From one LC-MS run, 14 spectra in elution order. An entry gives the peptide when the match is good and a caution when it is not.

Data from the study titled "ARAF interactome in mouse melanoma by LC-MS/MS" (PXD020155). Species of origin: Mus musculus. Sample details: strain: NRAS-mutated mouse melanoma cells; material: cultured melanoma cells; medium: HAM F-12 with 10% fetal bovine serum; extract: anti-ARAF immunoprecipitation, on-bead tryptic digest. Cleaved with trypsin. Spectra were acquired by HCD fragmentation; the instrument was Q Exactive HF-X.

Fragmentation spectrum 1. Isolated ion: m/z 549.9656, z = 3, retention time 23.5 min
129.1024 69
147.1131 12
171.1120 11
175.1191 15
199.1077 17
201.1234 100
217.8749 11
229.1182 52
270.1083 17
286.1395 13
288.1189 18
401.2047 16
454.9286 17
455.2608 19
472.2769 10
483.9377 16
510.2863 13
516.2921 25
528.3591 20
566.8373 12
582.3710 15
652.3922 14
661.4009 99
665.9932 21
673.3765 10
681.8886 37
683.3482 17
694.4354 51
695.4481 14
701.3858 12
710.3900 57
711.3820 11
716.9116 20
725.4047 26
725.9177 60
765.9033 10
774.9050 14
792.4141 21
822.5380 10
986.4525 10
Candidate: VEGTEIVKPS[Phospho]PKRK 0.98
Peak assignments:
129.1024 69 y1-H2O
147.1131 12 y1
171.1120 11 ?
175.1191 15 ?
199.1077 17 ?
201.1234 100 a2
217.8749 11 ?
229.1182 52 b2
270.1083 17 int. EGT-H2O
286.1395 13 b3
288.1189 18 int. EGT
401.2047 16 int. GTEI
454.9286 17 ?
455.2608 19 ?
472.2769 10 ?
483.9377 16 ?
510.2863 13 y8^2+
516.2921 25 ?
528.3591 20 y4
566.8373 12 y9^2+
582.3710 15 y10-H3PO4^2+
652.3922 14 ?
661.4009 99 y12-H3PO4^2+
665.9932 21 ?
673.3765 10 y11-NH3^2+
681.8886 37 y11^2+
683.3482 17 ?
694.4354 51 y6-H3PO4
695.4481 14 ?
701.3858 12 y12-H2O^2+
710.3900 57 y12^2+
711.3820 11 ?
716.9116 20 ?
725.4047 26 ?
725.9177 60 y13-H3PO4^2+
765.9033 10 y13-H2O^2+
774.9050 14 y13^2+
792.4141 21 y6
822.5380 10 y7-H3PO4
986.4525 10 ?

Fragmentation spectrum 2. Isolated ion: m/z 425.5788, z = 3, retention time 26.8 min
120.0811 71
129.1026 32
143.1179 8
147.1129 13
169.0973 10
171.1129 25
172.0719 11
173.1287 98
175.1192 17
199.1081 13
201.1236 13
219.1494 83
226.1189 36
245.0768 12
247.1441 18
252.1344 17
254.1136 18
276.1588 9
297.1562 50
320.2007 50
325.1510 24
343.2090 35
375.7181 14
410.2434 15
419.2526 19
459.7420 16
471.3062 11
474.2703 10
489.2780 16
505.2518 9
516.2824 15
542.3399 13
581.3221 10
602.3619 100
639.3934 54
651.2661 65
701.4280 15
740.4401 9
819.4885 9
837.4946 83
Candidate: LGN[Ammonia-loss]VAPTPAKPAR 0.70; else other 0.30
Peak assignments:
120.0811 71 ?
129.1026 32 ?
143.1179 8 a2
147.1129 13 ?
169.0973 10 ?
171.1129 25 b2
172.0719 11 ?
173.1287 98 ?
175.1192 17 y1
199.1081 13 ?
201.1236 13 ?
219.1494 83 ?
226.1189 36 ?
245.0768 12 ?
247.1441 18 ?
252.1344 17 ?
254.1136 18 int. GN[Ammonia-loss]V
276.1588 9 ?
297.1562 50 ?
320.2007 50 y6^2+
325.1510 24 int. GN[Ammonia-loss]VA
343.2090 35 y3
375.7181 14 ?
410.2434 15 y8-H2O^2+
419.2526 19 y8^2+
459.7420 16 ?
471.3062 11 y4
474.2703 10 ?
489.2780 16 ?
505.2518 9 ?
516.2824 15 ?
542.3399 13 y5
581.3221 10 y12^2+
602.3619 100 ?
639.3934 54 y6
651.2661 65 ?
701.4280 15 ?
740.4401 9 y7
819.4885 9 y8-H2O
837.4946 83 y8

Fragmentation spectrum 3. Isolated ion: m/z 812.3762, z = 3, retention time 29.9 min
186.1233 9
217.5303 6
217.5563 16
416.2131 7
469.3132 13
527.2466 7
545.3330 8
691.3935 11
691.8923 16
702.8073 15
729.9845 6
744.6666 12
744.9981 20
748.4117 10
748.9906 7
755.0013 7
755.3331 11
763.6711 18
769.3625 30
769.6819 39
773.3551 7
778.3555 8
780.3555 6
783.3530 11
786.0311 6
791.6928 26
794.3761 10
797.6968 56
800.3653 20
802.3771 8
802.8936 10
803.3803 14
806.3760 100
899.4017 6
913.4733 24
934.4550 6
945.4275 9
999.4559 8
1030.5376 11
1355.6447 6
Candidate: ATPRPDSNSLASSAPATKDNPDGK and a calcium ion in place of two protons (+37.947 Da), position not fixed by the fragments 0.40; else other 0.60
Peak assignments:
186.1233 9 y2-H2O
217.5303 6 ?
217.5563 16 ?
416.2131 7 y4
469.3132 13 ?
527.2466 7 ?
545.3330 8 ?
691.3935 11 ?
691.8923 16 ?
702.8073 15 ?
729.9845 6 ?
744.6666 12 ?
744.9981 20 ?
748.4117 10 ?
748.9906 7 ?
755.0013 7 ?
755.3331 11 y15^2+
763.6711 18 ?
769.3625 30 ?
769.6819 39 ?
773.3551 7 ?
778.3555 8 ?
780.3555 6 ?
783.3530 11 ?
786.0311 6 ?
791.6928 26 ?
794.3761 10 ?
797.6968 56 ?
800.3653 20 ?
802.3771 8 ?
802.8936 10 ?
803.3803 14 ?
806.3760 100 precursor-H2O^3+
899.4017 6 y18^2+
913.4733 24 ?
934.4550 6 ?
945.4275 9 ?
999.4559 8 ?
1030.5376 11 ?
1355.6447 6 b14

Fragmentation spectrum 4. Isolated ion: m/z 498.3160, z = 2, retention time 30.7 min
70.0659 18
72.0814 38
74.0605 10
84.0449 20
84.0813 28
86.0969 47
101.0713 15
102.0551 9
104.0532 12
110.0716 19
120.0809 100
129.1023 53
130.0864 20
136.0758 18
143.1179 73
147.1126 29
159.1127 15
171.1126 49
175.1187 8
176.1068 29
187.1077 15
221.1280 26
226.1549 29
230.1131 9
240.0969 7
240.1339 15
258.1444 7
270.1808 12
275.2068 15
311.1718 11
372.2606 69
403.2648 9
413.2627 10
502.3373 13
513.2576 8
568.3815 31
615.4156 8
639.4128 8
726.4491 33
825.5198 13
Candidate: GIVSAPVPKK 0.99
Peak assignments:
70.0659 18 Imm-P
72.0814 38 Imm-V
74.0605 10 ?
84.0449 20 ?
84.0813 28 Imm-K-NH3
86.0969 47 Imm-L/I
101.0713 15 ?
102.0551 9 ?
104.0532 12 ?
110.0716 19 ?
120.0809 100 ?
129.1023 53 y1-H2O
130.0864 20 y1-NH3
136.0758 18 ?
143.1179 73 a2
147.1126 29 y1
159.1127 15 int. VS-CO
171.1126 49 b2
175.1187 8 ?
176.1068 29 ?
187.1077 15 int. VS
221.1280 26 ?
226.1549 29 int. PK
230.1131 9 ?
240.0969 7 ?
240.1339 15 int. VSA-H2O
258.1444 7 int. VSA
270.1808 12 b3
275.2068 15 y2
311.1718 11 ?
372.2606 69 y3
403.2648 9 ?
413.2627 10 y8^2+
502.3373 13 ?
513.2576 8 ?
568.3815 31 y5
615.4156 8 ?
639.4128 8 y6
726.4491 33 y7
825.5198 13 y8

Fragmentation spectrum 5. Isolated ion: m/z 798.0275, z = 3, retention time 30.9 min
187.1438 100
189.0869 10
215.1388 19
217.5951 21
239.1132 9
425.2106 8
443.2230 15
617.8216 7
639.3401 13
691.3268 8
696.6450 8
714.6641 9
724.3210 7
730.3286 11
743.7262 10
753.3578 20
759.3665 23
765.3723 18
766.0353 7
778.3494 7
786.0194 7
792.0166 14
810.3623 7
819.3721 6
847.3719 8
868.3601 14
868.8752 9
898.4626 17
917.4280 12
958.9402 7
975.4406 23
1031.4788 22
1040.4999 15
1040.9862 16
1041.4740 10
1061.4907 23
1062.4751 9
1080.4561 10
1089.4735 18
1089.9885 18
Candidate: TISSSSERGSS[Phospho]PTHSATPVHTSV 0.45; else TISSSSERGS[Phospho]SPTHSATPVHTSV 0.10; else TISSSS[Phospho]ERGSSPTHSATPVHTSV 0.05; else other 0.40
Peak assignments (top candidate):
187.1438 100 a2
189.0869 10 int. TS
215.1388 19 b2
217.5951 21 ?
239.1132 9 int. TH
425.2106 8 y4-H2O
443.2230 15 y4
617.8216 7 ?
639.3401 13 y6
691.3268 8 ?
696.6450 8 ?
714.6641 9 ?
724.3210 7 ?
730.3286 11 ?
743.7262 10 ?
753.3578 20 ?
759.3665 23 ?
765.3723 18 precursor-H3PO4^3+
766.0353 7 ?
778.3494 7 ?
786.0194 7 ?
792.0166 14 precursor-H2O^3+
810.3623 7 ?
819.3721 6 ?
847.3719 8 ?
868.3601 14 b17-H2O^2+
868.8752 9 b17-NH3^2+
898.4626 17 y9
917.4280 12 ?
958.9402 7 y18^2+
975.4406 23 b19^2+
1031.4788 22 ?
1040.4999 15 y21-H3PO4^2+
1040.9862 16 ?
1041.4740 10 ?
1061.4907 23 b11-H3PO4
1062.4751 9 ?
1080.4561 10 y21-H2O^2+
1089.4735 18 y21^2+
1089.9885 18 ?

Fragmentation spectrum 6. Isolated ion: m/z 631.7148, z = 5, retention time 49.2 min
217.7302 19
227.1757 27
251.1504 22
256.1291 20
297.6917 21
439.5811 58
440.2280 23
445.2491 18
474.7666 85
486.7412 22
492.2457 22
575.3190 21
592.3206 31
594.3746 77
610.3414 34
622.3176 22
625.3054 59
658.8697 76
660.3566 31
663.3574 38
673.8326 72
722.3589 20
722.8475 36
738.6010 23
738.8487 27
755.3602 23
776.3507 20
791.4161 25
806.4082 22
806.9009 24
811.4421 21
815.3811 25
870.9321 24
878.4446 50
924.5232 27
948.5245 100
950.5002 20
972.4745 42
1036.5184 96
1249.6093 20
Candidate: HLEELEEKSAT[Phospho]PPPAEPASLPQEPPKPR 0.40; else HLEELEEKS[Phospho]ATPPPAEPASLPQEPPKPR 0.40; else other 0.20
Peak assignments (top candidate):
217.7302 19 ?
227.1757 27 ?
251.1504 22 b2
256.1291 20 int. PAS
297.6917 21 y5^2+
439.5811 58 y12^3+
440.2280 23 ?
445.2491 18 ?
474.7666 85 y8^2+
486.7412 22 ?
492.2457 22 int. PPPAE
575.3190 21 ?
592.3206 31 ?
594.3746 77 y5
610.3414 34 y11^2+
622.3176 22 b5
625.3054 59 b11-H3PO4^2+
658.8697 76 y12^2+
660.3566 31 ?
663.3574 38 ?
673.8326 72 b12-H3PO4^2+
722.3589 20 b13-H3PO4^2+
722.8475 36 ?
738.6010 23 ?
738.8487 27 ?
755.3602 23 ?
776.3507 20 ?
791.4161 25 ?
806.4082 22 b15-H3PO4^2+
806.9009 24 ?
811.4421 21 ?
815.3811 25 ?
870.9321 24 b16-H3PO4^2+
878.4446 50 ?
924.5232 27 ?
948.5245 100 y8
950.5002 20 ?
972.4745 42 ?
1036.5184 96 ?
1249.6093 20 b11-H3PO4

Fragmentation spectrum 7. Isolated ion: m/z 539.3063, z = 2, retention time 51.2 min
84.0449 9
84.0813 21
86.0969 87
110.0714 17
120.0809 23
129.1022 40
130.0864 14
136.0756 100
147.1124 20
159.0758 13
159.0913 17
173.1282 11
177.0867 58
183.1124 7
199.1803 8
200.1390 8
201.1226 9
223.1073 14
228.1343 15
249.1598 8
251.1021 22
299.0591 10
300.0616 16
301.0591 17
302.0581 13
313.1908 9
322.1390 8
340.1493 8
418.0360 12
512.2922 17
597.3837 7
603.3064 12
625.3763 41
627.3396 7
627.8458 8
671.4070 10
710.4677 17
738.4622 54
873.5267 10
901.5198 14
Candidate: NRQILLYSA 0.98
Peak assignments:
84.0449 9 Imm-Q-NH3
84.0813 21 ?
86.0969 87 Imm-L/I
110.0714 17 ?
120.0809 23 ?
129.1022 40 ?
130.0864 14 ?
136.0756 100 Imm-Y
147.1124 20 ?
159.0758 13 y2-H2O
159.0913 17 ?
173.1282 11 ?
177.0867 58 y2
183.1124 7 ?
199.1803 8 ?
200.1390 8 ?
201.1226 9 ?
223.1073 14 int. YS-CO
228.1343 15 ?
249.1598 8 ?
251.1021 22 int. YS
299.0591 10 ?
300.0616 16 ?
301.0591 17 ?
302.0581 13 ?
313.1908 9 b5^2+
322.1390 8 y3-H2O
340.1493 8 y3
418.0360 12 ?
512.2922 17 b4
597.3837 7 a5
603.3064 12 ?
625.3763 41 b5
627.3396 7 ?
627.8458 8 ?
671.4070 10 ?
710.4677 17 a6
738.4622 54 b6
873.5267 10 a7
901.5198 14 b7

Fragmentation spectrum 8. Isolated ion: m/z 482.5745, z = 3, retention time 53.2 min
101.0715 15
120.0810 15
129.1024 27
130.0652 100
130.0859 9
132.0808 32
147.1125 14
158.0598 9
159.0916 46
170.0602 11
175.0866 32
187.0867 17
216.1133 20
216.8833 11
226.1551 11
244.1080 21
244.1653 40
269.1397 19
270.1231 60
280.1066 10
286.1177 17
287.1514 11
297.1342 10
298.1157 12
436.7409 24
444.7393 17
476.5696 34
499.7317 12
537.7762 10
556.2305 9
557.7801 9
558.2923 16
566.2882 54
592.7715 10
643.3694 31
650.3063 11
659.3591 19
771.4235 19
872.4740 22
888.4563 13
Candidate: QWGW[Oxidation]TQGRWPK 0.75; else other 0.25
Peak assignments:
101.0715 15 a1
120.0810 15 ?
129.1024 27 y1-H2O
130.0652 100 ?
130.0859 9 y1-NH3
132.0808 32 ?
147.1125 14 y1
158.0598 9 ?
159.0916 46 Imm-W
170.0602 11 ?
175.0866 32 ?
187.0867 17 ?
216.1133 20 int. WG-CO
216.8833 11 ?
226.1551 11 y2-H2O
244.1080 21 int. WG
244.1653 40 y2
269.1397 19 ?
270.1231 60 ?
280.1066 10 ?
286.1177 17 ?
287.1514 11 a2
297.1342 10 b2-H2O
298.1157 12 b2-NH3
436.7409 24 y7^2+
444.7393 17 ?
476.5696 34 precursor-H2O^3+
499.7317 12 b8-H2O^2+
537.7762 10 y8^2+
556.2305 9 b4-H2O
557.7801 9 y9-NH3^2+
558.2923 16 ?
566.2882 54 y9^2+
592.7715 10 b9-H2O^2+
643.3694 31 y5
650.3063 11 b10^2+
659.3591 19 ?
771.4235 19 y6
872.4740 22 y7
888.4563 13 ?

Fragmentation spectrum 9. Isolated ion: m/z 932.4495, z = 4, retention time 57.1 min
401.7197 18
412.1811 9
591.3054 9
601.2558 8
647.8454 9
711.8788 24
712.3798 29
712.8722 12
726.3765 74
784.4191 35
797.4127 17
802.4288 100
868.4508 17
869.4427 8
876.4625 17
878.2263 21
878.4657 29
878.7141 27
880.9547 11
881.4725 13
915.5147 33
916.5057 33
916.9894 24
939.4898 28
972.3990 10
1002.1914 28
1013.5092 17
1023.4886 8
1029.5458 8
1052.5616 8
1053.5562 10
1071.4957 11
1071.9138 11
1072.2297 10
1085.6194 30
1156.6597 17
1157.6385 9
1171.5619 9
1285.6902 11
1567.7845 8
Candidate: SQQQEQQDPLEKQQLS[Phospho]PSPGQEAGILPETEKAK 0.75; else other 0.25
Peak assignments:
401.7197 18 y7^2+
412.1811 9 int. PGQE
591.3054 9 ?
601.2558 8 b5
647.8454 9 ?
711.8788 24 ?
712.3798 29 ?
712.8722 12 ?
726.3765 74 ?
784.4191 35 y15^2+
797.4127 17 ?
802.4288 100 y7
868.4508 17 ?
869.4427 8 ?
876.4625 17 y17^2+
878.2263 21 ?
878.4657 29 ?
878.7141 27 ?
880.9547 11 ?
881.4725 13 ?
915.5147 33 y8
916.5057 33 ?
916.9894 24 ?
939.4898 28 ?
972.3990 10 b8
1002.1914 28 ?
1013.5092 17 ?
1023.4886 8 ?
1029.5458 8 ?
1052.5616 8 ?
1053.5562 10 ?
1071.4957 11 ?
1071.9138 11 ?
1072.2297 10 ?
1085.6194 30 y10
1156.6597 17 y11
1157.6385 9 ?
1171.5619 9 ?
1285.6902 11 y12
1567.7845 8 ?

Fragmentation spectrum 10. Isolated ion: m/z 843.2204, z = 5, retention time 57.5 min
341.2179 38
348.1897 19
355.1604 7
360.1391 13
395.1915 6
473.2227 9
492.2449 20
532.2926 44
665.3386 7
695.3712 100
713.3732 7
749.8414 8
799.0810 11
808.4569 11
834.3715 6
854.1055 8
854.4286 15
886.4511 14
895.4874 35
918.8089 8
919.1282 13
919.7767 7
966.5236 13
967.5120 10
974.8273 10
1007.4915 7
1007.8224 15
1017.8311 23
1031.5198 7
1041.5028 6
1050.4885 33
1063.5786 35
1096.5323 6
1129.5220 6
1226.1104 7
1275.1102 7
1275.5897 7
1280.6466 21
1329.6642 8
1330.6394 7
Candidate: TEELKPQVEEKHLEELEEKSAT[Phospho]PPPAEPASLPQEPPK 0.50; else TEELKPQVEEKHLEELEEKS[Phospho]ATPPPAEPASLPQEPPK 0.30; else other 0.20
Peak assignments (top candidate):
341.2179 38 y3
348.1897 19 y6^2+
355.1604 7 int. PQE
360.1391 13 b3
395.1915 6 int. PPAE
473.2227 9 b4
492.2449 20 int. PPPAE
532.2926 44 y10^2+
665.3386 7 ?
695.3712 100 y6
713.3732 7 ?
749.8414 8 ?
799.0810 11 ?
808.4569 11 y7
834.3715 6 ?
854.1055 8 ?
854.4286 15 ?
886.4511 14 ?
895.4874 35 y8
918.8089 8 ?
919.1282 13 ?
919.7767 7 ?
966.5236 13 y9
967.5120 10 ?
974.8273 10 ?
1007.4915 7 b26^3+
1007.8224 15 b26^3+ iso1
1017.8311 23 ?
1031.5198 7 b17^2+
1041.5028 6 ?
1050.4885 33 ?
1063.5786 35 y10
1096.5323 6 y29^3+
1129.5220 6 ?
1226.1104 7 ?
1275.1102 7 ?
1275.5897 7 ?
1280.6466 21 b22-H3PO4^2+
1329.6642 8 ?
1330.6394 7 ?

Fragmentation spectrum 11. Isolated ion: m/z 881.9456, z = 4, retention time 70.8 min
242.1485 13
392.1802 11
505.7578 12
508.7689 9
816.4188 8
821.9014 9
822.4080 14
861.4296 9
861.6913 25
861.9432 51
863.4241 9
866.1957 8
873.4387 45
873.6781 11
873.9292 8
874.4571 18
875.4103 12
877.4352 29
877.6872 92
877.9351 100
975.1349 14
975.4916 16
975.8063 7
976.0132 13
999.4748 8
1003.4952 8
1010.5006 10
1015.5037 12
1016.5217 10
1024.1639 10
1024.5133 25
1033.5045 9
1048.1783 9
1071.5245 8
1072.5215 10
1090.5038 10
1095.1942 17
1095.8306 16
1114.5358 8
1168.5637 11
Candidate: QLAAAFHEEFVVREDLM[Oxidation]GLAIGTHGSNIQQAR 0.35; else other 0.65
Peak assignments:
242.1485 13 b2
392.1802 11 ?
505.7578 12 y9^2+
508.7689 9 ?
816.4188 8 y7
821.9014 9 ?
822.4080 14 ?
861.4296 9 ?
861.6913 25 ?
861.9432 51 ?
863.4241 9 ?
866.1957 8 ?
873.4387 45 y8
873.6781 11 ?
873.9292 8 ?
874.4571 18 ?
875.4103 12 ?
877.4352 29 precursor-H2O^4+
877.6872 92 precursor-NH3^4+
877.9351 100 precursor-NH3^4+ iso1
975.1349 14 y26^3+
975.4916 16 ?
975.8063 7 ?
976.0132 13 ?
999.4748 8 ?
1003.4952 8 ?
1010.5006 10 y9
1015.5037 12 ?
1016.5217 10 ?
1024.1639 10 y27^3+
1024.5133 25 ?
1033.5045 9 ?
1048.1783 9 ?
1071.5245 8 y29^3+
1072.5215 10 ?
1090.5038 10 ?
1095.1942 17 y30^3+
1095.8306 16 ?
1114.5358 8 ?
1168.5637 11 y11

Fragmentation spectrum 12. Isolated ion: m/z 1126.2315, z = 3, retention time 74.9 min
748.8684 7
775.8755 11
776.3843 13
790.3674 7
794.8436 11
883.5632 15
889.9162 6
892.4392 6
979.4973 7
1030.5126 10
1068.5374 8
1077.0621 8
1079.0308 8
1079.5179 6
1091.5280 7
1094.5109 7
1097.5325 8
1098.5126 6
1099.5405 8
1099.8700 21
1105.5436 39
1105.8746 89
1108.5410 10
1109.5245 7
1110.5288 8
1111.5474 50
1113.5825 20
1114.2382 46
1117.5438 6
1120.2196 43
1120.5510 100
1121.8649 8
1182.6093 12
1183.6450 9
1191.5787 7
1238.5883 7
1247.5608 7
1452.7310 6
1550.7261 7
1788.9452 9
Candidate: not identified

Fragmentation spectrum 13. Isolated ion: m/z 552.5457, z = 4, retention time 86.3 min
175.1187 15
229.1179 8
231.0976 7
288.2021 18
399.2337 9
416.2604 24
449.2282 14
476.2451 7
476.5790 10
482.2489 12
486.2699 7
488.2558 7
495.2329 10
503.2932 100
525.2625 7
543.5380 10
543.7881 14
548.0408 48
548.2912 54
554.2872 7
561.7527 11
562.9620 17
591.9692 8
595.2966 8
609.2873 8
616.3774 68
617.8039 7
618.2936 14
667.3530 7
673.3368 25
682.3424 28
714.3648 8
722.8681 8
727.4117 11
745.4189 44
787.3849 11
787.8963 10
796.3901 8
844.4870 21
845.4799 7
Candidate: EELLKQLDDLKVELSQLR plus a calcium ion in place of two protons (+37.947 Da), site not determined 0.90
Peak assignments:
175.1187 15 y1
229.1179 8 int. DL
231.0976 7 a2
288.2021 18 y2
399.2337 9 y3-NH3
416.2604 24 y3
449.2282 14 ?
476.2451 7 ?
476.5790 10 ?
482.2489 12 ?
486.2699 7 y4-NH3
488.2558 7 b12^3+
495.2329 10 b8-H2O^2+
503.2932 100 y4
525.2625 7 ?
543.5380 10 ?
543.7881 14 ?
548.0408 48 precursor-H2O^4+
548.2912 54 precursor-NH3^4+
554.2872 7 ?
561.7527 11 b9^2+
562.9620 17 ?
591.9692 8 ?
595.2966 8 ?
609.2873 8 b10-H2O^2+
616.3774 68 y5
617.8039 7 ?
618.2936 14 b10^2+
667.3530 7 ?
673.3368 25 b11-H2O^2+
682.3424 28 b11^2+
714.3648 8 ?
722.8681 8 b12-H2O^2+
727.4117 11 y6-H2O
745.4189 44 y6
787.3849 11 b13-H2O^2+
787.8963 10 ?
796.3901 8 b13^2+
844.4870 21 y7
845.4799 7 ?

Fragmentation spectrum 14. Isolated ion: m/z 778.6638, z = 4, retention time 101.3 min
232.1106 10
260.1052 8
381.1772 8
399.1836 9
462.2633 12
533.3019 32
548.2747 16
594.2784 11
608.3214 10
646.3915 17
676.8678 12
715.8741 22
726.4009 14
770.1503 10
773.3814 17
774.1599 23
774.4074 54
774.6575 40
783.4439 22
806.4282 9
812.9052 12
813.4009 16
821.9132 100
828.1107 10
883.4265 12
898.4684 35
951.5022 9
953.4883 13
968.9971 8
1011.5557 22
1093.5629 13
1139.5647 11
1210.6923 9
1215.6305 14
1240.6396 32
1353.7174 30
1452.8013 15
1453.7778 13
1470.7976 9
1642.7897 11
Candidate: none found